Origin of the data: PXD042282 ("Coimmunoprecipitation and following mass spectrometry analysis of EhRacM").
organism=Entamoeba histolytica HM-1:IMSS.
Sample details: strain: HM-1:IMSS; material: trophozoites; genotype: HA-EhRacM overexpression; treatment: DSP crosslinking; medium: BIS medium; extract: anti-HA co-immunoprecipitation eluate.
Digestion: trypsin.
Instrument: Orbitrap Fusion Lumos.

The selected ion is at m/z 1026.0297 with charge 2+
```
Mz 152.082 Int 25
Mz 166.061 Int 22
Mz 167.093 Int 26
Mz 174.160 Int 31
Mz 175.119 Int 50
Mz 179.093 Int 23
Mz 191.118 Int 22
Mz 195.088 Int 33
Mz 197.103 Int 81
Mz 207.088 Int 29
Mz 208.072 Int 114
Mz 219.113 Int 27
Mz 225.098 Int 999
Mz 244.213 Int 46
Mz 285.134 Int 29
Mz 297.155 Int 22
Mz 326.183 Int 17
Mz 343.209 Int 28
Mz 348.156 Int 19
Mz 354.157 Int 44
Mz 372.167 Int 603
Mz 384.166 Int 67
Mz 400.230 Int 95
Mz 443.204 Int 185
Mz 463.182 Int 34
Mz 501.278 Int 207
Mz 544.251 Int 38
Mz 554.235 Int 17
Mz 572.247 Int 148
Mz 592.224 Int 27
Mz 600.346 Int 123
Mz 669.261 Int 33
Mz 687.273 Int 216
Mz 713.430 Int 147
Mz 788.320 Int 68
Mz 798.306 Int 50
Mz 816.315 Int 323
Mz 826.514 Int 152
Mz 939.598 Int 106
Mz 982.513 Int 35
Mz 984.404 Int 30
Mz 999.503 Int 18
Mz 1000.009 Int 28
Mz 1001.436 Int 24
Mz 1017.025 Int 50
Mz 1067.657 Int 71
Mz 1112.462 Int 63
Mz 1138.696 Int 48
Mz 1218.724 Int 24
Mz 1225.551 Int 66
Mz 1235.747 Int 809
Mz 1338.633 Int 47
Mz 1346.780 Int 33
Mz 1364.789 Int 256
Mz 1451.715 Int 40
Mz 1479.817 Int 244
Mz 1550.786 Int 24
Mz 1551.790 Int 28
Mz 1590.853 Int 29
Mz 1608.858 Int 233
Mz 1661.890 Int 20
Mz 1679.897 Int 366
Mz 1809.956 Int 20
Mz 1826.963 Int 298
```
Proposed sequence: SHFAEDEPAQIILVTGPAR
Conf.: 99%
Molecular formula: C91H143N25O29; Calculated mass: 2050.0484 Da; Mass error: -1.7 ppm; Matched intensity: 93%; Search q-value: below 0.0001; Protein: ATP/GTP-binding protein, putative (EHI_008100, C4LYE5); Protein's organism: Entamoeba histolytica; Observed mass: 2050.045 Da; Order not shown by the fragments: P17-A18
Identified fragments:
175.119 y1
343.209 y3
400.230 y4
501.278 y5
600.346 y6
713.430 y7
826.514 y8
939.598 y9
1067.657 y10
1138.696 y11
1235.747 y12
1364.789 y13
1479.817 y14
1608.858 y15
1679.897 y16
1826.963 y17
982.513 y18²⁺
225.098 b2
372.167 b3
443.204 b4
572.247 b5
687.273 b6
816.315 b7
984.404 b9
1112.462 b10
1225.551 b11
1338.633 b12
1451.715 b13
1550.786 b14
326.183 y3-NH3
1218.724 y12-NH3
1346.780 y13-H2O
1590.853 y15-H2O
1661.890 y16-H2O
207.088 b2-H2O
354.157 b3-H2O
554.235 b5-H2O
669.261 b6-H2O
798.306 b7-H2O
197.103 a2
544.251 a5
788.320 a7
1017.025 parent-H2O²⁺
191.118 internal FA-CO
219.113 internal FA
285.134 internal HF
297.155 internal PAQ
348.156 internal FAE
463.182 internal FAED
1551.790 b14 M+1